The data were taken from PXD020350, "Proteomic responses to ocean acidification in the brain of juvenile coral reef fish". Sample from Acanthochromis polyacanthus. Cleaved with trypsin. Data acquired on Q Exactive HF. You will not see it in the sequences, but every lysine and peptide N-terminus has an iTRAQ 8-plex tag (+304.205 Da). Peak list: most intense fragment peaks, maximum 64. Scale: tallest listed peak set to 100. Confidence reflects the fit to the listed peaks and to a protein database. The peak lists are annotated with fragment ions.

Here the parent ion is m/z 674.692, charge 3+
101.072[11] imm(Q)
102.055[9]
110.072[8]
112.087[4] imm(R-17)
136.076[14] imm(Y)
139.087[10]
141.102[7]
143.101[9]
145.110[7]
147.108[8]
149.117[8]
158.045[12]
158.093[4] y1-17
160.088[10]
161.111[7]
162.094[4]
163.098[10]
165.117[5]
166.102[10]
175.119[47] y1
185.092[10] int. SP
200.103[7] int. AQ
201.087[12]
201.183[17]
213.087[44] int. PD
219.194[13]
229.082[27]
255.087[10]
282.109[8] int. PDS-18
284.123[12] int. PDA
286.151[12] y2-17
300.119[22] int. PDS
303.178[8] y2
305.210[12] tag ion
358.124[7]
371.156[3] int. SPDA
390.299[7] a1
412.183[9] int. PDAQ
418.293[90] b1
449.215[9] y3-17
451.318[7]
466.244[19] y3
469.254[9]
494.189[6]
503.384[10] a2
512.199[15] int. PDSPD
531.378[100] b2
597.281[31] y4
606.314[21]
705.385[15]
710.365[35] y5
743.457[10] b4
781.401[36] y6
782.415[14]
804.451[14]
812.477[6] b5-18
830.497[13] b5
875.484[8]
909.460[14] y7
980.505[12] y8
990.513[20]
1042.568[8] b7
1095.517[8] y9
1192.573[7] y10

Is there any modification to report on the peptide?
No, none to report.

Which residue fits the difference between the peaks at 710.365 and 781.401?
The spacing of 71.036 matches alanine (A), whose residue mass is 71.037.

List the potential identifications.
LIPDSPDAQALMYQR
Match probability: 99%
Other candidates: nothing close

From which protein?
Glutathione S-transferase rho (A0A3Q1G4L6), residues 88 to 102; it is shared, with other genes numbering 5.

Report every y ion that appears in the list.
y1, y2, y3, y4, y5, y6, y7, y8, y9 and y10.

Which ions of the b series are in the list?
b1, b2, b4, b5 and b7.

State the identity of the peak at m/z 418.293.
m/z 418.293 represents b1, namely the first residue (L), charge 1+.